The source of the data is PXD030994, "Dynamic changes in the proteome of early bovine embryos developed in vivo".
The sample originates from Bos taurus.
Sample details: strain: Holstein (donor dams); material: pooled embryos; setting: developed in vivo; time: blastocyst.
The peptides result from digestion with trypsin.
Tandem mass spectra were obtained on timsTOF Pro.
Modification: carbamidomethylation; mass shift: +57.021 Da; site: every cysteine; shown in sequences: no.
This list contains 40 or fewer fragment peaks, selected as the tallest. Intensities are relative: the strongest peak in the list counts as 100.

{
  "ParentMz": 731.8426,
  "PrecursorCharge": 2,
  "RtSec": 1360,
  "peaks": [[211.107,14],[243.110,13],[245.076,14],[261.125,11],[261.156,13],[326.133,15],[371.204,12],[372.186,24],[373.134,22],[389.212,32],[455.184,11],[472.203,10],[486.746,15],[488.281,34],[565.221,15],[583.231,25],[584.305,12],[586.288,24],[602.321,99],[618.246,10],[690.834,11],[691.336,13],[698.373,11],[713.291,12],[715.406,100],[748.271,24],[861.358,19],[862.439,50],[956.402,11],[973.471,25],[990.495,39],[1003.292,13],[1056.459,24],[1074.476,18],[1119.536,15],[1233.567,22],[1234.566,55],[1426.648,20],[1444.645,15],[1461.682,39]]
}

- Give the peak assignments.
  261.156 [y2+ +NK], 389.212 [y3+ +Q], 488.281 [y4+ +V], 602.321 [y5+ +N], 715.406 [y6+ +L], 862.439 [y7+ +M(ox)], 990.495 [y8+ +Q], 1119.536 [y9+ +E], 1234.566 [y10+ +D], 748.271 [b6+], 861.358 [b7+ +L], 1074.476 [b9+ +NV], 371.204 [y3-H2O+], 372.186 [y3-NH3+], 698.373 [y6-NH3+], 973.471 [y8-NH3+], 211.107 [b2-H2O+], 326.133 [b3-H2O+], 583.231 [b5-H2O+], 1056.459 [b9-H2O+], 245.076 [int(DE)], 261.125 [int(M(ox)L)], 373.134 [int(DEQ)], 472.203 [int(VDEQ)]

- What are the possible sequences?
  EVDEQM(ox)LNVQNK
Estimated confidence: 99%
Lower-ranked matches: none in contention

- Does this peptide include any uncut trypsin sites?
  No missed cleavages.